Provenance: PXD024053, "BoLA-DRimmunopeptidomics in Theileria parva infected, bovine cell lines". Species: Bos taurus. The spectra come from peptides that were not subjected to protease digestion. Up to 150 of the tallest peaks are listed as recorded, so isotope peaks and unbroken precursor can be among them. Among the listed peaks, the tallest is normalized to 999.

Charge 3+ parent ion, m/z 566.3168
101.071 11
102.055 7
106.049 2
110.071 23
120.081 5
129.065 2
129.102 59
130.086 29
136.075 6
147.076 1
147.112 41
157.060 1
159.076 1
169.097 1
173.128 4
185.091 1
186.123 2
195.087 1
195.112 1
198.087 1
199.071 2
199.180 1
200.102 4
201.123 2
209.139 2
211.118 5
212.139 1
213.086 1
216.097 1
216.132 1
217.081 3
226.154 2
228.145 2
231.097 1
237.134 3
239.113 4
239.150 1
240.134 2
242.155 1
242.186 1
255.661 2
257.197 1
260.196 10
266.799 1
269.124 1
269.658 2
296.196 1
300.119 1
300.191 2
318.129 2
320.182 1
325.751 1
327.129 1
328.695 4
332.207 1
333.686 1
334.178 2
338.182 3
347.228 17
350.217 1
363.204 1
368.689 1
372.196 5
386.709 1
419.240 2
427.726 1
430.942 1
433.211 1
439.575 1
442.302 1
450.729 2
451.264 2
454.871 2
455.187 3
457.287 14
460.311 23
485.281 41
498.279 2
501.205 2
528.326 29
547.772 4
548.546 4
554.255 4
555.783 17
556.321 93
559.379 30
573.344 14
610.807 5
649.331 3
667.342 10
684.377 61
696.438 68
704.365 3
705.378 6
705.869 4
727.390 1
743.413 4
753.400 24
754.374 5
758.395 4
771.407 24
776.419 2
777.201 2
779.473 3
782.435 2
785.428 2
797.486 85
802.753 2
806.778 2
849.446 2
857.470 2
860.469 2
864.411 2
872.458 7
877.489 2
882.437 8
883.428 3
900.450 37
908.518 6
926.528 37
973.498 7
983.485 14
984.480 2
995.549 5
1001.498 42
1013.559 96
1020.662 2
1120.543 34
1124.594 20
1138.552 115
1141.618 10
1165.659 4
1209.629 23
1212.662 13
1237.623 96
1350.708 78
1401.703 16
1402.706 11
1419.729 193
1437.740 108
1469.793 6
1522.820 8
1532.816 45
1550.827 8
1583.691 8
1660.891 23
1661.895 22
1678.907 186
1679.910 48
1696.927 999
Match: ARGSIAQSETHVLSIK
How sure: near certain, 99%
Chemical formula: C72H125N23O24
Monoisotopic mass: 1695.9268 Da
Precursor error: +1.1 ppm
Explained intensity: 85%
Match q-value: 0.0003
Protein match: Pregnancy zone protein (LOC506828, F1MJK3)
Position in protein: 497-512
Taxon: Bos taurus
Order not shown by the fragments: A1-R2, G3-S4
Peak assignments:
1696.927	p
1419.729	b14-H2O
1138.552	b11
1437.740	b14
1237.623	b12
1013.559	y9
556.321	b6
797.486	y7
1350.708	b13
696.438	y6
684.377	b7
129.102	y1-H2O
1532.816	b15-H2O
1001.498	b10
147.112	y1
485.281	b5
926.528	y8
900.450	b9
1120.543	b11-H2O
559.379	y5
528.326	a6
130.086	y1-NH3
753.400	b8-H2O
771.407	b8
460.311	y4
110.071	imm(H)
1209.629	a12
1124.594	y10-NH3
347.228	y3
983.485	b10-H2O
457.287	a5
1212.662	y11
101.071	imm(Q)
1141.618	y10
260.196	y2
882.437	b9-H2O
1522.820	a15
1550.827	b15
973.498	a10
102.055	imm(E)
872.458	a9
908.518	y8-H2O
1469.793	y14
211.118	b2-NH3
372.196	b4
995.549	y9-H2O
610.807	b12-NH3(2+)
200.102	AQ internal
173.128	SI-CO internal
239.113	TH internal
743.413	a8
217.081	SE internal
883.428	b9-NH3
338.182	THV internal
779.473	y7-H2O
237.134	HV internal
455.187	SETH internal
498.279	y9-H2O(2+)
199.071	SE-H2O internal
451.264	THVL internal
450.729	b9(2+)
984.480	b10-H2O+i
201.123	SI internal
334.178	b7-NH3(2+)
318.129	SET internal
228.145	b2
209.139	HV-CO internal
269.658	b6-H2O(2+)
300.191	VLS internal
242.186	y2-H2O
442.302	y4-H2O
198.087	QS-H2O internal
300.119	SET-H2O internal
213.086	ET-H2O internal
350.217	HVL internal
231.097	ET internal
333.686	b7-H2O(2+)
216.097	QS internal